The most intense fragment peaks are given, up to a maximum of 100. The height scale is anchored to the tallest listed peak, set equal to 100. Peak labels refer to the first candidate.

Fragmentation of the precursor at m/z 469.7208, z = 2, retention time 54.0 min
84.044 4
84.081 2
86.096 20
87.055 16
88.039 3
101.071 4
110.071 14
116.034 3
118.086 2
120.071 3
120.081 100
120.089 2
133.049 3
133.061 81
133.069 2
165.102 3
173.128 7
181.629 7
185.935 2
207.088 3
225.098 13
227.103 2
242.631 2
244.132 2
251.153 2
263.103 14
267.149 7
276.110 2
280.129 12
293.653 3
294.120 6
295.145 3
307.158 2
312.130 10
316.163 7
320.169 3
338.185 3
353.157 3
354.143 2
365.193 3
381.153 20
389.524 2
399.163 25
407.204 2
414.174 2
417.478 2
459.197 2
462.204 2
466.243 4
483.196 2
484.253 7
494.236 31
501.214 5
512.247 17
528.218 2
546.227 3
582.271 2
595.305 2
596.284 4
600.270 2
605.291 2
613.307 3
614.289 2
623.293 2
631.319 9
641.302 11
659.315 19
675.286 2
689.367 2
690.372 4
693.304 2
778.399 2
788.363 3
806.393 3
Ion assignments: 86.096: imm(L/I); 87.055: imm(N); 110.071: imm(H); 116.034: y1-NH3; 120.081: imm(F); 133.061: y1; 207.088: int(SH-H2O); 225.098: int(SH); 263.103: y2-NH3; 267.149: int(FF-CO); 280.129: y2; 294.120: b3-H2O; 295.145: int(FF); 312.130: b3; 338.185: int(HSI); 381.153: b4-H2O; 399.163: b4; 484.253: a5; 494.236: b5-H2O; 512.247: b5; 631.319: a6; 641.302: b6-H2O; 659.315: b6
Best match: SSHSIFFN
ID confidence: 98%
Elemental formula: C43H59N11O13
Calculated mass: 937.4294 Da
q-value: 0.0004
Measured neutral mass: 937.427 Da
Termini: one end was not made by the enzyme
Residues whose order the peaks leave open: S1-H3

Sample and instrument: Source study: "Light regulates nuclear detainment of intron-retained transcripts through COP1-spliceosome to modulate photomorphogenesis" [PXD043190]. The sample under study is from Arabidopsis thaliana. Recorded for this sample: genotype: DCS2 overexpression (YFP tag); treatment: immunoprecipitation bait DCS2 (YFP tag). Digest: trypsin. Mass spectrometer Orbitrap Fusion, fragmentation HCD.